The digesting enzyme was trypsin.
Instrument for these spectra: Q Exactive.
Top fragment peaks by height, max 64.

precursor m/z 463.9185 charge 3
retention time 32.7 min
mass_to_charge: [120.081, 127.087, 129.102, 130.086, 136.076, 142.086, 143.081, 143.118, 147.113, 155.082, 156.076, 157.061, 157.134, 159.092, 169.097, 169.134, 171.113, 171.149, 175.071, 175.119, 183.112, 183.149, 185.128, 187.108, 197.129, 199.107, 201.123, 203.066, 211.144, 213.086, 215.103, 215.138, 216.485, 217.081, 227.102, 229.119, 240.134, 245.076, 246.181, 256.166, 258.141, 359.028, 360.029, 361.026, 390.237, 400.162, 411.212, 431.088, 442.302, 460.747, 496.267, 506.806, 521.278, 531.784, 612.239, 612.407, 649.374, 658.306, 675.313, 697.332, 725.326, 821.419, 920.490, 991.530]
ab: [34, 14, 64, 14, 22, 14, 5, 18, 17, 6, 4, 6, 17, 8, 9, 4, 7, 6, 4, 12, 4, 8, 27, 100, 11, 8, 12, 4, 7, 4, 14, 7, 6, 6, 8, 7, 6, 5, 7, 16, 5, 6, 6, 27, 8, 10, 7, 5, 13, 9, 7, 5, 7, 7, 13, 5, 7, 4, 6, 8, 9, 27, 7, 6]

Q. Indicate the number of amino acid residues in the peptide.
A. A total of 14 residues.

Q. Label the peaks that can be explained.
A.
y(1)-H2O: 129.10
y(1)-NH3: 130.09
y(1): 147.11
a(2): 187.11
b(2): 215.10
y(2): 246.18
internal-LAA: 256.17
y(4): 390.24
y(8)++: 411.21
y(9)++: 460.75
y(10)++: 496.27
y(5): 521.28
y(11)++: 531.78
y(6): 649.37
y(8): 821.42
y(9): 920.49
y(10): 991.53

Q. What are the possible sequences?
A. DVLAAVGDKMSGVK
Confidence: very strong, 99%

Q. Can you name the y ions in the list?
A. y1, y2, y4, y5, y6, y8, y9, y10 and y11.